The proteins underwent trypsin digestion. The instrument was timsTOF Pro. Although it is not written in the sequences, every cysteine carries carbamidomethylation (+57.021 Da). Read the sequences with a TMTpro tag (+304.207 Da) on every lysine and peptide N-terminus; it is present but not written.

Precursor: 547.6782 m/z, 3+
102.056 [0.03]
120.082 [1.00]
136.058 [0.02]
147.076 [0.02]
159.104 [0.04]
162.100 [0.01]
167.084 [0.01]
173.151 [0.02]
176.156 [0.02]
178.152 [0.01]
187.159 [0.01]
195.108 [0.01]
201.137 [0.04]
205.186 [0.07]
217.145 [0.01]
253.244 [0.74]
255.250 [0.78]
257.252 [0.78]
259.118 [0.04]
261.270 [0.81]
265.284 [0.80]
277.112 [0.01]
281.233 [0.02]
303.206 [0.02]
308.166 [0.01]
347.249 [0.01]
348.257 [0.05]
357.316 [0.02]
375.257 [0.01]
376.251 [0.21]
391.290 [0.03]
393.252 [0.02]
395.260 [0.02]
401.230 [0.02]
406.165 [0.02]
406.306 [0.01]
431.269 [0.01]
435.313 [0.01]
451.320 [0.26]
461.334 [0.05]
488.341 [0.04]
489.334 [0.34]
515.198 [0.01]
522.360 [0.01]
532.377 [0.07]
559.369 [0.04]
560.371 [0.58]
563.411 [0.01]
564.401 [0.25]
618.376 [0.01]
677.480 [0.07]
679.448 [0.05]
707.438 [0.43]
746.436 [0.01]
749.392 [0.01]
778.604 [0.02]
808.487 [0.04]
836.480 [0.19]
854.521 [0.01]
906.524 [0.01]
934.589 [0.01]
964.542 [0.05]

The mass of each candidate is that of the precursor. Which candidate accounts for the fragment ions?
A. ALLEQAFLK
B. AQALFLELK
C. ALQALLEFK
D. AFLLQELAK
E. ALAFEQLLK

ALAFEQLLK, choice E.

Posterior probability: 95%
Peaks accounted for: 451.320 = y1, 564.401 = y2, 677.480 = y3, 934.589 = y5, 376.251 = b1, 489.334 = b2, 560.371 = b3, 707.438 = b4, 836.480 = b5, 964.542 = b6, 348.257 = a1, 461.334 = a2, 532.377 = a3, 679.448 = a4, 808.487 = a5, 102.056 = immonium E, 120.082 = immonium F